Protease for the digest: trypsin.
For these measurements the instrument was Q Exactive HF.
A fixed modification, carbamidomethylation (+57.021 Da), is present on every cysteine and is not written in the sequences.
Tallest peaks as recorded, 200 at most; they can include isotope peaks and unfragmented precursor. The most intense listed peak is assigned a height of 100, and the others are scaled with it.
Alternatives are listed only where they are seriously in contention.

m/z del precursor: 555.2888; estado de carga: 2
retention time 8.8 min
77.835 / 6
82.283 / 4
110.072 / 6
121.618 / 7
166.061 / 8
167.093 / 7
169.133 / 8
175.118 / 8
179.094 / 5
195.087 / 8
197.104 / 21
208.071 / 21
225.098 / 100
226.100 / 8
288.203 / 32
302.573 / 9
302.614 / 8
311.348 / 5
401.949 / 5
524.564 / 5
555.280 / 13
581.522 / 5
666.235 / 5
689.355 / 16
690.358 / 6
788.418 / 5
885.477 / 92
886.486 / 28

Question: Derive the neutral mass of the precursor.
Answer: The m/z less the proton mass (1.00728), all multiplied by 2, is 1108.563 Da.

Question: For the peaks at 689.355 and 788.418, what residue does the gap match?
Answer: The gap amounts to 99.063; the matching residue is valine (V) at residue mass 99.068.

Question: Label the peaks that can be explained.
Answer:
m/z 175.118: y1 +R
m/z 288.203: y2 +L
m/z 689.355: y6
m/z 788.418: y7 +V
m/z 885.477: y8 +P
m/z 225.098: b2 +SH
m/z 197.104: a2
m/z 110.072: imm. H
m/z 226.100: b2 13C
m/z 690.358: y6 13C
m/z 886.486: y8 13C

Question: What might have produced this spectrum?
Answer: SHPVTANDLR [99%]

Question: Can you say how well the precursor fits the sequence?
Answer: The deviation from the calculated m/z of 555.2885 is +0.5 ppm.

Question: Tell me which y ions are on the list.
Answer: y1, y2, y6, y7 and y8.